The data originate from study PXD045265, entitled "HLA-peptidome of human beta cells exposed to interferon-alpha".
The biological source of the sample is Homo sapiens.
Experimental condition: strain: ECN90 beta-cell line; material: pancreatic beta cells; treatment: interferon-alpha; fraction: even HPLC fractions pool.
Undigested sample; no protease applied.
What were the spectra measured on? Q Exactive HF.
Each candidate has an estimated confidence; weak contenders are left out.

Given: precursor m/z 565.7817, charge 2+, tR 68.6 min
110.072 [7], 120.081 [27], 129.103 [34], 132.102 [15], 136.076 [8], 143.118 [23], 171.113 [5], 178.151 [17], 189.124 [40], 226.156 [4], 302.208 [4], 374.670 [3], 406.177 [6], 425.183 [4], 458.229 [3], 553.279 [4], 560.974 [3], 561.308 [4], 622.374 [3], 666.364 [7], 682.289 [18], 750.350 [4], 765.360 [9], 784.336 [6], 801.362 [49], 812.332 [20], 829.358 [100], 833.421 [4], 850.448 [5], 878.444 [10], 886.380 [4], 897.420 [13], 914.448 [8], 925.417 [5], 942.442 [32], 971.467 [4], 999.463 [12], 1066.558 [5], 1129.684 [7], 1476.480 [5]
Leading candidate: M[+15.9949]EKYNFLGI - 99%
Mods: oxidation on M1
Calculated mass: 1129.5478 Da
Error: +0.9 ppm
Explained intensity: 70%
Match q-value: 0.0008
Observed mass: 1129.549 Da
Order taken from the database: M1-N5
Ion assignments: {"829.358": "b6", "801.362": "a6", "189.124": "y2", "942.442": "b7", "120.081": "imm. F", "812.332": "b6-NH3", "682.289": "b5", "132.102": "y1", "999.463": "b8", "878.444": "b7-CH4SO", "765.360": "b6-CH4SO", "914.448": "a7", "136.076": "imm. Y", "406.177": "b6-H2O 2+", "925.417": "b7-NH3", "171.113": "y2-H2O", "425.183": "int(YNF)", "553.279": "int(KYNF)", "971.467": "a8", "302.208": "y3"}